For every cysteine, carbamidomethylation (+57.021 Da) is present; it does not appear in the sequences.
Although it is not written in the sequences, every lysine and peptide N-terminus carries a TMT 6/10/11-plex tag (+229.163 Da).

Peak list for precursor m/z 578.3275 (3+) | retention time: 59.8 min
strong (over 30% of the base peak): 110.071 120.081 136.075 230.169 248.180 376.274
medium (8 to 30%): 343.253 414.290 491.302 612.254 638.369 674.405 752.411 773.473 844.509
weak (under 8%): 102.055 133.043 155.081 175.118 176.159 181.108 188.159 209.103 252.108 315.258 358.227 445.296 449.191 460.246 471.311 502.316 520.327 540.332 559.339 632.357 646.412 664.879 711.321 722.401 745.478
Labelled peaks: 376.27 [y1 +K], 491.30 [y2 +N(+0.98)], 638.37 [y3 +F], 752.41 [y4 +N], 343.25 [b1 +I], 414.29 [b2 +A], 674.41 [b4 +PY], 773.47 [b5 +V], 844.51 [b6 +A], 315.26 [a1], 646.41 [a4], 745.48 [a5], 181.11 [int AH-CO], 209.10 [int AH], 252.11 [int HN], 110.07 [immonium H], 120.08 [immonium F], 136.08 [immonium Y], 230.17 [tag ion]
Ranking:
1) IAPYVAHNFN(+0.98)K 99%
Calculated monoisotopic mass: 1731.9714 Da
Error: -6.2 ppm
Share of listed intensity explained: 77%
Bond coverage: 9 of 10
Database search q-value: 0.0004
Observed mass: 1731.961 Da

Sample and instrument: Source organism: Mus musculus. The sample: material: CD4+ T cell blasts; extract: streptavidin affinity purification; mixed: p110δ-AviTag vs control pull-down, unstimulated vs TCR-stimulated. Proteolytic enzyme: trypsin. Measured on Q Exactive Plus (HCD).